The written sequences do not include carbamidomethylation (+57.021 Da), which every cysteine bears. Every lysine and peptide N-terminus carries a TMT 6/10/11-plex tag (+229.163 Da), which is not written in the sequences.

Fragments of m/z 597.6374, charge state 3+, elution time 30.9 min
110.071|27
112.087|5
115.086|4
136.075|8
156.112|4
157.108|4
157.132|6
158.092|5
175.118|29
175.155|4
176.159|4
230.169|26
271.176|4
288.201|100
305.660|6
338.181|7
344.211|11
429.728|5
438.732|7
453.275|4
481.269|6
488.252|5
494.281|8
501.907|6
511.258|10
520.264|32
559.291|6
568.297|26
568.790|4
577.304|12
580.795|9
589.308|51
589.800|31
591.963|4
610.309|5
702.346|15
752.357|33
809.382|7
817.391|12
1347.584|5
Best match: NHEEEM(diox)KDLR, very likely, 85%
PTMs: dioxidation on M6
Molecular formula: C68[13C]8H125N19[15N]2O26S
Calculated mass: 1789.9034 Da
Precursor mass error: -7.3 ppm
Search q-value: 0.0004
Protein match: Keratin, type I cytoskeletal 10 (KRT10, P13645)
Organism: Homo sapiens
Precursor neutral mass: 1789.890 Da
Residues the ladder does not order: E4-D8
Peak identities: 110.071 -> H immonium, 112.087 -> R-NH3 immonium, 157.108 -> y1-H2O, 158.092 -> y1-NH3, 175.118 -> y1, 230.169 -> tag ion, 271.176 -> y2-NH3, 288.201 -> y2, 305.660 -> b3^2, 344.211 -> b1, 453.275 -> a2, 481.269 -> b2, 591.963 -> parent-NH3^3, 610.309 -> b3, 752.357 -> b8^2

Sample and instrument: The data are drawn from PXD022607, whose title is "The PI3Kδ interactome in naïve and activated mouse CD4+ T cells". The sample was obtained from Mus musculus. The proteins were cleaved with trypsin. Mass spectrometer: Q Exactive Plus. Fragmentation method: HCD.